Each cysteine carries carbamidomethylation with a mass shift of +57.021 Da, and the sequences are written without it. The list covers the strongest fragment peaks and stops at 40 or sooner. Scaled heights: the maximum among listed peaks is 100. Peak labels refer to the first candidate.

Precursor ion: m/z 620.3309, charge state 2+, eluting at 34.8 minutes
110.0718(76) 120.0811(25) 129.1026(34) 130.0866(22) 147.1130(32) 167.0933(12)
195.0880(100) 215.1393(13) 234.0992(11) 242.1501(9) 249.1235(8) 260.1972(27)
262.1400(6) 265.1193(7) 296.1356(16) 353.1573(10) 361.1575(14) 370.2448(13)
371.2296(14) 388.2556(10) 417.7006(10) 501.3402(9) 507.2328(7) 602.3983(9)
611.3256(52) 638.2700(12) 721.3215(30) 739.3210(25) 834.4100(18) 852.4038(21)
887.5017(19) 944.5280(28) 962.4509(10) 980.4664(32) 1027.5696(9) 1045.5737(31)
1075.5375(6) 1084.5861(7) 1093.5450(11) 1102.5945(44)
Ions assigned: 147.1130: y1 +K, 260.1972: y2 +L, 388.2556: y3 +Q, 501.3402: y4 +L, 887.5017: y8, 944.5280: y9 +G, 1045.5737: y10 +T, 1102.5945: y11 +G, 195.0880: b2 +HG, 296.1356: b3 +T, 353.1573: b4 +G, 507.2328: b6 +PG, 638.2700: b7 +M, 739.3210: b8 +T, 852.4038: b9 +L, 980.4664: b10 +Q, 1093.5450: b11 +L, 129.1026: y1-H2O, 130.0866: y1-NH3, 370.2448: y3-H2O, 371.2296: y3-NH3, 1027.5696: y10-H2O, 1084.5861: y11-H2O, 361.1575: b8-H2O 2+, 417.7006: b9-H2O 2+, 962.4509: b10-H2O, 1075.5375: b11-H2O, 167.0933: a2, 611.3256: p-H2O 2+, 215.1393: internal TL, 242.1501: internal LQ, 110.0718: immonium H
Candidates:
1. HGTGPGMTLQLK [near certain]
Modifications: none; Molecular formula: C53H90N16O16S; Error: +2.5 ppm; Intensity explained: 87%; Backbone bonds with an ion: 10 of 11; Measured neutral mass: 1238.647 Da

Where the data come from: Derived from Homo sapiens. Fragment ions were generated by HCD.